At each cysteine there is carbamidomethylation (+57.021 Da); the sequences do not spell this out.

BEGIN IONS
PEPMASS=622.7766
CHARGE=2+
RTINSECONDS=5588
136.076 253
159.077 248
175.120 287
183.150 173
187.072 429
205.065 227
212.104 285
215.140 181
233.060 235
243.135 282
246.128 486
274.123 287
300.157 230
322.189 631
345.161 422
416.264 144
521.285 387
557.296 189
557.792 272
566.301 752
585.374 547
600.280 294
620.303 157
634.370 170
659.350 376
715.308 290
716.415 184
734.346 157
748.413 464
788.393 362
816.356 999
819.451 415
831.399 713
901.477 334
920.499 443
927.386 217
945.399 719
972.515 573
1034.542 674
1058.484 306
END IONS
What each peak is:
816.36: y6
945.40: y7
322.19: y2
187.07: b2
1058.48: y8
600.28: y4
715.31: y5
175.12: y1
136.08: Y immonium
159.08: a2
300.16: b3
927.39: y7-H2O
Hits:
1. GELETDYDFR (near certain, 99%)
PTMs: none
Chemical formula: C54H77N13O21
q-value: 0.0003
Source protein: Multifunctional fusion protein (secD2, Q2K961)
Position in protein: 642-651
Species: Rhizobium etli
Observed mass: 1243.539 Da
Residues the ladder does not order: G1-E2, Y7-D8

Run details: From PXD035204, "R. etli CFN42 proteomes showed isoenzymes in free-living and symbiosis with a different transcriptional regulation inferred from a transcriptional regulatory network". Biological source: Rhizobium etli CFN 42. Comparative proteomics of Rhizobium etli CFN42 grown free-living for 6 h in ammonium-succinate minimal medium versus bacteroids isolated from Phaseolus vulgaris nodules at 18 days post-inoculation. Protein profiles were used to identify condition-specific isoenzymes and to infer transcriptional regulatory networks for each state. Sample details: strain: CFN42; material: bacteroids from root nodules; setting: symbiosis with Phaseolus vulgaris; time: 18 days post-inoculation. Enzyme used for proteolysis: trypsin. The measurements used LTQ as the mass spectrometer and HCD for fragmentation.